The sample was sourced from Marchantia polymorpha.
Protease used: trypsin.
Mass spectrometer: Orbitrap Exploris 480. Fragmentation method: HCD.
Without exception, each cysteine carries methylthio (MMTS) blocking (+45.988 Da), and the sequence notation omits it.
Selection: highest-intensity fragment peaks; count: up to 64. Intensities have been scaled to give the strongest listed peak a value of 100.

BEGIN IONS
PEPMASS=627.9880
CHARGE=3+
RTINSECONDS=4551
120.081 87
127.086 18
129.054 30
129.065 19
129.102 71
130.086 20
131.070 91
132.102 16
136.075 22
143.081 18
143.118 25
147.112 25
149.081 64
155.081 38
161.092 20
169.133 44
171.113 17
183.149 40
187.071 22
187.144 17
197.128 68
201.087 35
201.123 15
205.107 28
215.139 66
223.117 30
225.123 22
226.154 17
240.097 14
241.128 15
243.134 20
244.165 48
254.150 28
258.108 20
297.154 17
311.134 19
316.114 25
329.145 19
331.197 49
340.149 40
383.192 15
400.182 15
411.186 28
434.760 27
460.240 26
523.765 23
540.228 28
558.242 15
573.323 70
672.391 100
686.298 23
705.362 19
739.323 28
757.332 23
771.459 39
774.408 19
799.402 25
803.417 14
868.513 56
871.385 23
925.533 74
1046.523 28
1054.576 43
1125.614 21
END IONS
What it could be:
* EIDAEQAAEGPVVIESPK, 0.99
Mods: none
Chemical formula: C81H132N20O31
Calculated monoisotopic mass: 1880.9367 Da
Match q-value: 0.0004
Observed mass: 1880.942 Da
Specificity: one end was not made by the enzyme
Identified fragments:
* 147.112 = y1+
* 244.165 = y2+
* 331.197 = y3+
* 460.240 = y4+
* 573.323 = y5+
* 672.391 = y6+
* 771.459 = y7+
* 868.513 = y8+
* 434.760 = y8++
* 925.533 = y9+
* 1054.576 = y10+
* 1125.614 = y11+
* 243.134 = b2+
* 558.242 = b5+
* 686.298 = b6+
* 757.332 = b7+
* 129.102 = y1-H2O+
* 130.086 = y1-NH3+
* 226.154 = y2-H2O+
* 225.123 = b2-H2O+
* 340.149 = b3-H2O+
* 411.186 = b4-H2O+
* 540.228 = b5-H2O+
* 739.323 = b7-H2O+
* 215.139 = a2+
* 127.086 = int. GP-CO
* 143.081 = int. AA
* 155.081 = int. GP
* 169.133 = int. PV-CO
* 187.071 = int. DA
* 197.128 = int. PV
* 201.087 = int. AE
* 240.097 = int. EQ-H2O
* 254.150 = int. GPV
* 258.108 = int. EQ
* 311.134 = int. AEQ-H2O
* 316.114 = int. DAE
* 329.145 = int. AEQ
* 383.192 = int. EGPV
* 400.182 = int. AEQA